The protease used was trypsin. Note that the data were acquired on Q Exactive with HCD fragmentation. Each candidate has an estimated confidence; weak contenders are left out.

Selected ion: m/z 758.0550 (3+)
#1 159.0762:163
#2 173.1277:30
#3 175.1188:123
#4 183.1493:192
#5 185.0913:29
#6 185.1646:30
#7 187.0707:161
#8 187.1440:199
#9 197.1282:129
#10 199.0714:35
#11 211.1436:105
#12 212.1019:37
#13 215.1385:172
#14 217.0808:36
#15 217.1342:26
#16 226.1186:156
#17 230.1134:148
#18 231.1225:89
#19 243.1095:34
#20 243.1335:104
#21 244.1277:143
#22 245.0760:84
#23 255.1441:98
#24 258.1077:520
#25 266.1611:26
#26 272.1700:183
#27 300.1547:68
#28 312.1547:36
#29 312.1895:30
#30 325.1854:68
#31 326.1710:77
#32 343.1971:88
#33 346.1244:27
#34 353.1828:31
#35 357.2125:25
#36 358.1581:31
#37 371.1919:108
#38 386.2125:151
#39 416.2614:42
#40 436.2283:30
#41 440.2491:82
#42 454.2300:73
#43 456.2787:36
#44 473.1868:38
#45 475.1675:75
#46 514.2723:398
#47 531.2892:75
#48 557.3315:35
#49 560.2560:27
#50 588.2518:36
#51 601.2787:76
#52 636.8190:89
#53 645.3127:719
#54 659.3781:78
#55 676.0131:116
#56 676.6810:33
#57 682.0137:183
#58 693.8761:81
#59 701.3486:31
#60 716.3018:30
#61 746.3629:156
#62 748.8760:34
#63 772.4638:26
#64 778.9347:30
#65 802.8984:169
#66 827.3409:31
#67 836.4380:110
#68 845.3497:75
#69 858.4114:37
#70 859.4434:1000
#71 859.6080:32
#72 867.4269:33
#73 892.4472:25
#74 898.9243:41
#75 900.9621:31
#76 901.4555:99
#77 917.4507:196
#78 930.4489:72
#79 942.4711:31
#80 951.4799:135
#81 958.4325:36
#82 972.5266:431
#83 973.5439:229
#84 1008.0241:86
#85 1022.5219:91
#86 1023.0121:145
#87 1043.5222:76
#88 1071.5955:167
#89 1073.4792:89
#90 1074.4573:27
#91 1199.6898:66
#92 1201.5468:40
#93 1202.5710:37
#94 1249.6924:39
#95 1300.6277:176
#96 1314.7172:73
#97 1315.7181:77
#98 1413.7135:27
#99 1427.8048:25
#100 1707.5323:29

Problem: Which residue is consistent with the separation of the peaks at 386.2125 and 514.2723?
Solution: The gap amounts to 128.0598; the matching residue is glutamine (Q) at residue mass 128.0586.

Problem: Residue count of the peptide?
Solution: Length: 20 residues.

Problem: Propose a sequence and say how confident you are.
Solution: AGELTEDEIDKVITIMQNPR (0.98)

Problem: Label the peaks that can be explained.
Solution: y1 +R 175.1188, y2 +P 272.1700, y3 +N 386.2125, y4 +Q 514.2723, y5 +M 645.3127, y7 +TI 859.4434, y8 +I 972.5266, y9 +V 1071.5955, y10 +K 1199.6898, y11 +D 1314.7172, y12 +I 1427.8048, y14²⁺ +DE 836.4380, y15²⁺ +E 900.9621, y16²⁺ +T 951.4799, y17²⁺ +L 1008.0241, b3 +AGE 258.1077, b4 +L 371.1919, b6 +TE 601.2787, b7 +D 716.3018, b8 +E 845.3497, b9 +I 958.4325, b11 +DK 1201.5468, b12 +V 1300.6277, b13 +I 1413.7135, y2-NH3 255.1441, y15-NH3²⁺ 892.4472, y16-H2O²⁺ 942.4711, b4-H2O 353.1828, b5-H2O 454.2300, b8-H2O 827.3409, b14-H2O²⁺ 748.8760, a3 230.1134, a4 343.1971, GE-CO internal 159.0762, GE internal 187.0707, LT-CO internal 187.1440, LT-H2O internal 197.1282, NP internal 212.1019, LT internal 215.1385, ED-CO internal 217.0808, QN internal 243.1095, EL internal 243.1335, DK internal 244.1277, ED internal 245.0760, GEL internal 300.1547, TED internal 346.1244, IDK internal 357.2125, DEI internal 358.1581, IDKV internal 456.2787, DEID internal 473.1868, TEDE internal 475.1675, y11 M+1 1315.7181